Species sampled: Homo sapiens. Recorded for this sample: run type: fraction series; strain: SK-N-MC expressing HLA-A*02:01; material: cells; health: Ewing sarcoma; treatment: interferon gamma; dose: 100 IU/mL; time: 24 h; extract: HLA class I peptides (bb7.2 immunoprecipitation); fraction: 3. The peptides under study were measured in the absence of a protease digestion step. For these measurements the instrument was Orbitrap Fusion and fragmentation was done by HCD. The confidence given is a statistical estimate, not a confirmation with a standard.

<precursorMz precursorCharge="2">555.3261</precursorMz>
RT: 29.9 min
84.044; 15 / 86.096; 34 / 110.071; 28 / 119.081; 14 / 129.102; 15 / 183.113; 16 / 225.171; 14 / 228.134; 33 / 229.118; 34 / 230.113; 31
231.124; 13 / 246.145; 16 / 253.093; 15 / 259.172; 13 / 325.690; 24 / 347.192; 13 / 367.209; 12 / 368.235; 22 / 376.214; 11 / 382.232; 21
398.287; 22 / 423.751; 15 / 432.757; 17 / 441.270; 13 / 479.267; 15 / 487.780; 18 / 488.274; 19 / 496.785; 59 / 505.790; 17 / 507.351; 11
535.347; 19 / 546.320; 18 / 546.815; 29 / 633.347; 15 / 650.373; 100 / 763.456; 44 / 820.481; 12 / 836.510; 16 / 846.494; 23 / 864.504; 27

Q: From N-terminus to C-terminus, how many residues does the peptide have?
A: 9 residues in total.

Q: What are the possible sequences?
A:
1) RLKHDITQV | 0.99

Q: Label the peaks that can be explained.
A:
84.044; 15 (imm(Q-NH3)) / 86.096; 34 (imm(L/I)) / 110.071; 28 (imm(H)) / 119.081; 14 (?) / 129.102; 15 (?) / 183.113; 16 (?) / 225.171; 14 (?) / 228.134; 33 (y2-H2O) / 229.118; 34 (y2-NH3) / 230.113; 31 (int TQ)
231.124; 13 (?) / 246.145; 16 (y2) / 253.093; 15 (int HD) / 259.172; 13 (b4-H2O 2+) / 325.690; 24 (b5 2+) / 347.192; 13 (y3) / 367.209; 12 (?) / 368.235; 22 (?) / 376.214; 11 (?) / 382.232; 21 (b6 2+)
398.287; 22 (b3) / 423.751; 15 (b7-H2O 2+) / 432.757; 17 (b7 2+) / 441.270; 13 (?) / 479.267; 15 (?) / 487.780; 18 (b8-H2O 2+) / 488.274; 19 (b8-NH3 2+) / 496.785; 59 (b8 2+) / 505.790; 17 (?) / 507.351; 11 (a4)
535.347; 19 (b4) / 546.320; 18 (prec-H2O 2+) / 546.815; 29 (prec-NH3 2+) / 633.347; 15 (b5-NH3) / 650.373; 100 (b5) / 763.456; 44 (b6) / 820.481; 12 (?) / 836.510; 16 (a7) / 846.494; 23 (b7-H2O) / 864.504; 27 (b7)